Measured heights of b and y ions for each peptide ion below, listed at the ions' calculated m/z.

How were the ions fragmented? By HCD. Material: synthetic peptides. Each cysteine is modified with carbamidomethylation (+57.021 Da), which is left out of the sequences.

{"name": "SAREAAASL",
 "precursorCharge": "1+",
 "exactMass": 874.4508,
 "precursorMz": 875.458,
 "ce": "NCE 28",
 "data": [[744.363,86,"b8"],[717.389,34,"y7"],[657.331,78,"b7"],[586.294,31,"b6"],[515.257,29,"b5"],[444.220,66,"b4"],[315.178,100,"b3"]]}

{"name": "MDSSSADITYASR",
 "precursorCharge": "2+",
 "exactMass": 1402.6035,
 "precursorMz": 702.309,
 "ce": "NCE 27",
 "data": [[1272.570,50,"y12"],[1157.543,85,"y11"],[1070.511,57,"y10"],[983.479,99,"y9"],[896.447,92,"y8"],[825.410,100,"y7"],[807.319,5,"b8"],[710.383,49,"y6"],[694.235,13,"b7"],[636.789,4,"y12^2"],[597.299,94,"y5"],[508.171,6,"b5"],[496.251,40,"y4"],[421.139,6,"b4"],[334.107,31,"b3"],[333.188,28,"y3"],[262.151,19,"y2"],[247.075,82,"b2"],[175.119,8,"y1"]]}

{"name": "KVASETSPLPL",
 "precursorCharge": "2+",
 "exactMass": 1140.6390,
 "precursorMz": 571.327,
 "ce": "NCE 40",
 "data": [[914.483,1,"y9"],[913.499,4,"b9"],[800.415,2,"b8"],[703.362,7,"b7"],[616.330,2,"b6"],[515.282,2,"b5"],[386.240,1,"b4"],[299.208,2,"b3"],[229.155,100,"y2"]]}